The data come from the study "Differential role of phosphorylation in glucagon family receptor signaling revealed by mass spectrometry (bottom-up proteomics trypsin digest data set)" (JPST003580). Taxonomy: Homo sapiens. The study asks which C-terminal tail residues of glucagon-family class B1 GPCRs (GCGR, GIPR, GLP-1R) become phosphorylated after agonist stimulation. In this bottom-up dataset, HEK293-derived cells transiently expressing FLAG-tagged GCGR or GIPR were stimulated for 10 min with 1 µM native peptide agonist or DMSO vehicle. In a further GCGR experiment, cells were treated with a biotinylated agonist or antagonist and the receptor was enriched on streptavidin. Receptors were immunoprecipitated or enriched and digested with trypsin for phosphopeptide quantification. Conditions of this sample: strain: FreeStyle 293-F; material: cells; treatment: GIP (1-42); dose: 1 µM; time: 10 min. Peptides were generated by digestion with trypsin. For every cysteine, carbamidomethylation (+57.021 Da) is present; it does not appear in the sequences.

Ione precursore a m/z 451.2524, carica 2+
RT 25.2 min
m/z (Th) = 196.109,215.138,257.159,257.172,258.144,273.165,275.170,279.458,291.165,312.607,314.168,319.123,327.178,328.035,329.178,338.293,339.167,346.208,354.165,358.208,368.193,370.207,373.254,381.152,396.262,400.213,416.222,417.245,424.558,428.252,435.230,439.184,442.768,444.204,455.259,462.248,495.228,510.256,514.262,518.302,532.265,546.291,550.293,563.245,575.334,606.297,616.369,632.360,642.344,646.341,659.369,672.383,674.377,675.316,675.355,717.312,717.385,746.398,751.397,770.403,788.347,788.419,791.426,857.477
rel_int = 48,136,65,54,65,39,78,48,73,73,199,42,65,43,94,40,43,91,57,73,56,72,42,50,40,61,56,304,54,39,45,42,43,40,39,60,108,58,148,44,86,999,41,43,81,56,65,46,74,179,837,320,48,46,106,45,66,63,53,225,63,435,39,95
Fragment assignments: y2 275.170, y3 346.208, y4 417.245, y5 546.291, y6 659.369, y7 788.419, y2-18 257.159, y2-17 258.144, y3-17 329.178, y4-17 400.213, y6-17 642.344, y7-18 770.403, a2 215.138
Proposed sequence: LELEAAQK
Chance of being right: 0.99
Other contenders: none
Chemical formula: C39H68N10O14 | Precursor error: -1.6 ppm | Intensity explained: 50% | Bonds covered: 6 of 7 | From protein: Importin subunit beta-1 (KPNB1, Q14974) | Location: 16-23 | Species: Homo sapiens | Precursor neutral mass: 900.490 Da | Order not shown by the fragments: Q7-K8